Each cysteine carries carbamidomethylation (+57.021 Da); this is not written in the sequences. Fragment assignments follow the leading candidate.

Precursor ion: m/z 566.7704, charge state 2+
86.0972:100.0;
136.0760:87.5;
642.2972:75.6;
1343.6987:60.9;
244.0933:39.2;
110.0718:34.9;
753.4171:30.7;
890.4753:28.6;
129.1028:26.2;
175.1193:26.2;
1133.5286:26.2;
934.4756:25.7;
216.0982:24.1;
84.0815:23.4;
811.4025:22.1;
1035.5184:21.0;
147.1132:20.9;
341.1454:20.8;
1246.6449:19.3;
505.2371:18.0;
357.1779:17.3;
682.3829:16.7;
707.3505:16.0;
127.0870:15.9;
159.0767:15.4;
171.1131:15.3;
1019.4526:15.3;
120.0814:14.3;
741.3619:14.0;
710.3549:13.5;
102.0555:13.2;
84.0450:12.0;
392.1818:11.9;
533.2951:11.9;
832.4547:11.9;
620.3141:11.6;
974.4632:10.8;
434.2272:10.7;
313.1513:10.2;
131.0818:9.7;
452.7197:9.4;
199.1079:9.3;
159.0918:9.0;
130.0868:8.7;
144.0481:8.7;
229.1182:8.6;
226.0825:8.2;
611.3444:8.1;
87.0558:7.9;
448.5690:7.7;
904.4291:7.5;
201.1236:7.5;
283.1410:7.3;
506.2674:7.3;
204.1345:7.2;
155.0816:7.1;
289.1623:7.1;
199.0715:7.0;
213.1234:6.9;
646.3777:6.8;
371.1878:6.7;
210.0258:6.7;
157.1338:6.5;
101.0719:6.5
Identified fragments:
- 84.0450: immonium E-H2O
- 86.0972: immonium L/I
- 87.0558: immonium N
- 102.0555: immonium E
- 110.0718: immonium H
- 136.0760: immonium Y
- 175.1193: y1
- 201.1236: a2
- 229.1182: b2
- 289.1623: y2
- 371.1878: y6²⁺
- 392.1818: b3
- 452.7197: y7²⁺
- 505.2371: y4
- 642.2972: y5
- 741.3619: y6
- 904.4291: y7
- 1019.4526: y8
First choice: LDYVHSENR
Confidence: 99%
Molecular formula: C48H73N15O17; Monoisotopic mass: 1131.5309 Da; Explained intensity: 39%; Measured neutral mass: 1131.526 Da; Cleavage: one end was not made by the enzyme; Residues whose order the peaks leave open: S6-E7

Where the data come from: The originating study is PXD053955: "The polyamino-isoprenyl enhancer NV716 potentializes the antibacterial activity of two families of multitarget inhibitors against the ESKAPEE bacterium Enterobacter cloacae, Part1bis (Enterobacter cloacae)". organism=Enterobacter cloacae. Experimental condition: strain: ATCC 23355; material: cell lysate; extract: streptavidin enrichment of click-labelled proteins. Enzyme: trypsin. Measurements were performed with Q Exactive Plus as the instrument. Processing: isotope clusters collapsed and converted to charge 1; other peaks left as measured.